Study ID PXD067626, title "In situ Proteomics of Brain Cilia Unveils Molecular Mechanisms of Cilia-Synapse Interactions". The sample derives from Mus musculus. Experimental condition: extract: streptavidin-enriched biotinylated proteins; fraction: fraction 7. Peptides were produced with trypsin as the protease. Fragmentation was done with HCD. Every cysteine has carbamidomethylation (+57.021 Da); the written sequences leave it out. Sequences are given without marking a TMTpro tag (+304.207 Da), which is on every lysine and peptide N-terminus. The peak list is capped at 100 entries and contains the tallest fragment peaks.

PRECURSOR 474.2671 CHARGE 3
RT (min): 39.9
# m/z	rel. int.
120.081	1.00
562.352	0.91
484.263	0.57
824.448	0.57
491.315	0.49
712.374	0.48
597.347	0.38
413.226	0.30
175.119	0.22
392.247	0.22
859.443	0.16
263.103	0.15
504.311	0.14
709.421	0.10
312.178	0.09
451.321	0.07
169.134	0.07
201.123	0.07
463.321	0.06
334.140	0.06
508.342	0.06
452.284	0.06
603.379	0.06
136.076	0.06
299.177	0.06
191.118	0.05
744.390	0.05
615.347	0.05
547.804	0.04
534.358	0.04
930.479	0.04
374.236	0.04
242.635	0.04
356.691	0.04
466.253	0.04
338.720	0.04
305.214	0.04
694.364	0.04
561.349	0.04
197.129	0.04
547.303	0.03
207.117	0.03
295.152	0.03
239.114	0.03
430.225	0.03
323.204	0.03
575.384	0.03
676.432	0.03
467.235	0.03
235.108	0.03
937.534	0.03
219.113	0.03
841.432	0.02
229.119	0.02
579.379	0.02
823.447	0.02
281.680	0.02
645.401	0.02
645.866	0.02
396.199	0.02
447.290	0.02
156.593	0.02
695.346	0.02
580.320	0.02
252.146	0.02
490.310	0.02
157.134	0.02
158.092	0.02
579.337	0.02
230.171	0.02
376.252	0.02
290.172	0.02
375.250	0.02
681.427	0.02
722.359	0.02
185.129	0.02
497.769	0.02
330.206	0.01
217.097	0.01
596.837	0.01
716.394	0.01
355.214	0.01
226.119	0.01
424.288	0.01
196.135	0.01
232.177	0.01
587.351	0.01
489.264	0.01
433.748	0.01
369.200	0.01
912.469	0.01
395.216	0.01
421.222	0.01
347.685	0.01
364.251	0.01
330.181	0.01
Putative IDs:
- SVAFDLATHR, 99%
Molecular formula: C57[13C]7H102N16[15N]2O18
Monoisotopic mass: 1419.7795 Da
Explained intensity: 83%
Bonds covered: 9 of 9
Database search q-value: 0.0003
Organism: Mus musculus
Measured neutral mass: 1419.779 Da
Cleavage: one end was not made by the enzyme
Identified fragments: 175.119 y_1; 312.178 y_2; 156.593 y_2++; 413.226 y_3; 207.117 y_3++; 484.263 y_4; 242.635 y_4++; 597.347 y_5; 299.177 y_5++; 712.374 y_6; 356.691 y_6++; 859.443 y_7; 430.225 y_7++; 930.479 y_8; 392.247 b_1; 491.315 b_2; 562.352 b_3; 709.421 b_4; 824.448 b_5; 937.534 b_6; 158.092 y_1-NH3; 295.152 y_2-NH3; 395.216 y_3-H2O; 396.199 y_3-NH3; 466.253 y_4-H2O; 467.235 y_4-NH3; 579.337 y_5-H2O; 580.320 y_5-NH3; 290.172 y_5-H2O++; 694.364 y_6-H2O; 695.346 y_6-NH3; 347.685 y_6-H2O++; 841.432 y_7-H2O; 421.222 y_7-H2O++; 912.469 y_8-H2O; 364.251 a_1; 463.321 a_2; 534.358 a_3; 681.427 a_4; 157.134 LA-CO internal; 185.129 LA internal; 191.118 AF-CO internal; 201.123 DL-CO internal; 219.113 AF internal; 229.119 DL internal; 235.108 FD-CO internal; 239.114 TH internal; 263.103 FD internal; 334.140 AFD internal; 120.081 imm(F); 305.214 whole tag